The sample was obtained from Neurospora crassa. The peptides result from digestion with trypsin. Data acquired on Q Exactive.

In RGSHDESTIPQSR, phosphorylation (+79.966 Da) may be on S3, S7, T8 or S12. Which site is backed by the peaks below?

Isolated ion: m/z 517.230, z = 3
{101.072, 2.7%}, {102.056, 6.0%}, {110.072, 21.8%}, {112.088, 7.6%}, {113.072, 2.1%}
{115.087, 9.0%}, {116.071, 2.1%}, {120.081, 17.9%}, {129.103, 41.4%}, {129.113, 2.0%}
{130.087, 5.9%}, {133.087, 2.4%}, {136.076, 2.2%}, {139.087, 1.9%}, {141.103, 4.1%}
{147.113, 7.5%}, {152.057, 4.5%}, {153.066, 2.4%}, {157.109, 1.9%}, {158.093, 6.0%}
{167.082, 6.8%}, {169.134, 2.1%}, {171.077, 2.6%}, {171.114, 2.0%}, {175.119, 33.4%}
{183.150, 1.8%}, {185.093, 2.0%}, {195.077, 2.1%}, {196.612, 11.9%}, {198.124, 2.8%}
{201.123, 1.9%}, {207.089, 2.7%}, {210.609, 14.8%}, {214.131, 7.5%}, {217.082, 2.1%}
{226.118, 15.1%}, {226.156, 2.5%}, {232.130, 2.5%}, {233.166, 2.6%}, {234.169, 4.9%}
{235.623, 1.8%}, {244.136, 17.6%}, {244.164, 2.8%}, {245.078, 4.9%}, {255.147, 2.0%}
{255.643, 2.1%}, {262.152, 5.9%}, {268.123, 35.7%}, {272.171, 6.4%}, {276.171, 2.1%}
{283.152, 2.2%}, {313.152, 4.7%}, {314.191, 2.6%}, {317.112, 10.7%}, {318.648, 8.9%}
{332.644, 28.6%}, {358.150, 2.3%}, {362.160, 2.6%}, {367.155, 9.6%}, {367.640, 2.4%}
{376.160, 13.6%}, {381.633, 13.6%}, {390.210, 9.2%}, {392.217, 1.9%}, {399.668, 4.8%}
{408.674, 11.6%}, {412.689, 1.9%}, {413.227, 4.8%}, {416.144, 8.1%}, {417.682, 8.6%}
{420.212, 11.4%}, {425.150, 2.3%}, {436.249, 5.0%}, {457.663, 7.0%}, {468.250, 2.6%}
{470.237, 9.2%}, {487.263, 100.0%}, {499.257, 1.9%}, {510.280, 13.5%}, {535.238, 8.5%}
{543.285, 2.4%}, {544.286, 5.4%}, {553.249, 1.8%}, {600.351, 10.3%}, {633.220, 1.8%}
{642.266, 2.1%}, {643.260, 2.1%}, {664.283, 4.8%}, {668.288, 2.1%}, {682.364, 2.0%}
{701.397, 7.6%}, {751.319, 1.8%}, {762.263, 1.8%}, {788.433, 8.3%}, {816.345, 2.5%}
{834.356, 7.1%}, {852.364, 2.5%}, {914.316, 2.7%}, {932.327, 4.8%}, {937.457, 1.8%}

The site turns out to be S3: RGS[Phospho]HDESTIPQSR. Ion evidence (b5++ at 317.112, b6++ at 381.633 and y7 at 788.433) fits S3, not S7. ion(s): b5++ at 317.112, b6++ at 381.633 and y7 at 788.433 | fits: S3 | does not fit: T8. The fragment evidence, b5++ at 317.112, b6++ at 381.633 and y4 at 487.263, agrees with S3 but not with S12.

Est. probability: 99%
Ion assignments: y4 487.263; b5-H3PO4++ 268.123; y1 175.119; b6-H3PO4++ 332.644; H immonium 110.072; y4++ 244.136; internal PQ 226.118; b4-H3PO4++ 210.609; b7-H3PO4++ 376.160; b6++ 381.633; b4-H3PO4 420.212; b5++ 317.112; y5 600.351; y3 390.210; y4-NH3 470.237; b5-H3PO4 535.238; y7 788.433; b7-H2O++ 416.144; y6 701.397; R-NH3 immonium 112.088; b2 214.131; y1-NH3 158.093; E immonium 102.056; y2 262.152; internal DE 245.078; b6-H3PO4 664.283; b8-H2O 932.327; internal PQS 313.152; internal PQ-CO 198.124; Q immonium 101.072; b8-H3PO4 852.364; b7++ 425.150; b3-H3PO4 283.152; internal ES 217.082; a1 129.113; y1-H2O 157.109; y4-NH3++ 235.623; b6 762.263; b5 633.220; b7-H3PO4 751.319